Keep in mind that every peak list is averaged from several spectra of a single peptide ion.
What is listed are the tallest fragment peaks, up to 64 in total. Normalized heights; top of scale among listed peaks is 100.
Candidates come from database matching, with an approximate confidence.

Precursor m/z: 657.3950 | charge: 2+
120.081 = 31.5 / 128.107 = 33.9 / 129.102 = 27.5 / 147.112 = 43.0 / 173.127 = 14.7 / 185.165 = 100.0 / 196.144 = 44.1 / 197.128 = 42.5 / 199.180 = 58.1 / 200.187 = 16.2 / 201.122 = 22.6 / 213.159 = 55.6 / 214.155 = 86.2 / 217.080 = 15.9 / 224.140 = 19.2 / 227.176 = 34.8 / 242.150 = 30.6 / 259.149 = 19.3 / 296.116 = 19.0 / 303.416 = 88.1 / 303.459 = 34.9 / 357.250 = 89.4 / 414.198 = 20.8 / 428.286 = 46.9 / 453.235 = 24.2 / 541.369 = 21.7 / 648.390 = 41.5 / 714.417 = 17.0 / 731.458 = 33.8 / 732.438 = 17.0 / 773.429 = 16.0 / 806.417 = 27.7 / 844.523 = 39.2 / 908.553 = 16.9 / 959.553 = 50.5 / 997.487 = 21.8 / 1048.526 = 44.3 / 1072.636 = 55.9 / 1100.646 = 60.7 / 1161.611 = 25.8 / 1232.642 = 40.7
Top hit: QILDIW[+3.9949]LAPLK
Chance of being right: 0.99
PTMs: oxidation to kynurenine on W6
Calculated mass: 1312.7755 Da
Matched intensity: 39%
Protein: HTH-type transcriptional regulator RutR (rutR, P0ACU2)
Location: 72-82
Protein's organism: Escherichia coli
Stretches of unproven order: Q1-I2, I5-W6, P9-L10
Labelled peaks:
120.081 = 31.5 (?) / 128.107 = 33.9 (?) / 129.102 = 27.5 (y1-H2O) / 147.112 = 43.0 (y1) / 173.127 = 14.7 (?) / 185.165 = 100.0 (?) / 196.144 = 44.1 (?) / 197.128 = 42.5 (?) / 199.180 = 58.1 (?) / 200.187 = 16.2 (?) / 201.122 = 22.6 (?) / 213.159 = 55.6 (?) / 214.155 = 86.2 (a2) / 217.080 = 15.9 (?) / 224.140 = 19.2 (b2-H2O) / 227.176 = 34.8 (?) / 242.150 = 30.6 (b2) / 259.149 = 19.3 (?) / 296.116 = 19.0 (?) / 303.416 = 88.1 (?) / 303.459 = 34.9 (?) / 357.250 = 89.4 (y3) / 414.198 = 20.8 (?) / 428.286 = 46.9 (y4) / 453.235 = 24.2 (b4-NH3) / 541.369 = 21.7 (y5) / 648.390 = 41.5 (precursor-H2O²⁺) / 714.417 = 17.0 (y6-NH3) / 731.458 = 33.8 (?) / 732.438 = 17.0 (?) / 773.429 = 16.0 (b6) / 806.417 = 27.7 (?) / 844.523 = 39.2 (y7) / 908.553 = 16.9 (?) / 959.553 = 50.5 (y8) / 997.487 = 21.8 (?) / 1048.526 = 44.3 (?) / 1072.636 = 55.9 (y9) / 1100.646 = 60.7 (?) / 1161.611 = 25.8 (?) / 1232.642 = 40.7 (?)

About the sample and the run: The origin of the sample is Escherichia coli. The peptide ions were fragmented by HCD.